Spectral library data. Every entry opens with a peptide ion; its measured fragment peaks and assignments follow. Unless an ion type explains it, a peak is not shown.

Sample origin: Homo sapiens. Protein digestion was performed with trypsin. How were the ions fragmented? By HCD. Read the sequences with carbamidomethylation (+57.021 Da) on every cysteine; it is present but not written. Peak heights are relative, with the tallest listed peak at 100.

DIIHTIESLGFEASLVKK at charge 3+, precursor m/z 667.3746
(147.113,12%) <y1>
(177.102,36%) <int(GF-28)>
(185.164,23%) <int(LV-28)>
(199.180,12%) <int(II-28)>
(201.123,91%) <a2>
(205.097,14%) <int(GF)>
(213.159,15%) <int(LV)>
(227.175,14%) <int(II)>
(228.170,14%) <int(VK)>
(229.118,15%) <b2>
(275.207,19%) <y2>
(352.200,19%) <int(IHT)>
(374.274,20%) <y3>
(461.274,16%) <y8^2>
(479.258,19%) <b4>
(574.392,27%) <y5>
(580.308,67%) <b5>
(645.431,80%) <y6>
(678.346,39%) <b12^2>
(756.457,24%) <y7-18>
(774.469,99%) <y7>
(822.440,53%) <b7>
(891.454,68%) <b8-18>
(909.455,66%) <b8>
(978.571,100%) <y9>
(1079.576,73%) <b10>
Posterior probability: 99%

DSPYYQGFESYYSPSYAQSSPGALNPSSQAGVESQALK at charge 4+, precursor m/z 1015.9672
(282.108,6%) <b3-18>
(330.144,5%) <int(SPY-18)>
(331.233,12%) <y3>
(339.202,6%) <int(PGAL)>
(348.156,5%) <int(SPY)>
(435.187,6%) <a4>
(453.248,25%) <int(PGALN)>
(463.180,21%) <b4>
(546.324,22%) <y5>
(547.255,23%) <int(PSYAQ)>
(552.246,14%) <int(PYYQ)>
(626.245,27%) <b5>
(634.286,18%) <int(PSYAQS)>
(651.340,75%) <y13^2>
(675.368,35%) <y6>
(708.359,17%) <y14^2>
(754.304,24%) <b6>
(774.435,16%) <y7>
(831.458,100%) <y8>
(868.950,5%) <y18-17^2>
(877.458,92%) <y18^2>
(902.494,50%) <y9>
(920.968,16%) <y19^2>
(921.477,20%) <y19^2+i>
(958.391,14%) <b8>
(1028.509,13%) <y21^2>
(1030.546,14%) <y10>
(1087.425,20%) <b9>
(1117.599,26%) <y11>
(1174.485,14%) <b10>
(1237.608,15%) <y25^2>
(1284.643,6%) <y13-17>
(1301.670,99%) <y13>
(1319.509,5%) <b11-18>
(1337.542,23%) <b11>
(1415.716,25%) <y14>
(1500.603,31%) <b12>
(1569.624,7%) <b13-18>
(1570.613,15%) <b13-17>
(1587.626,27%) <b13>
Posterior probability: 99%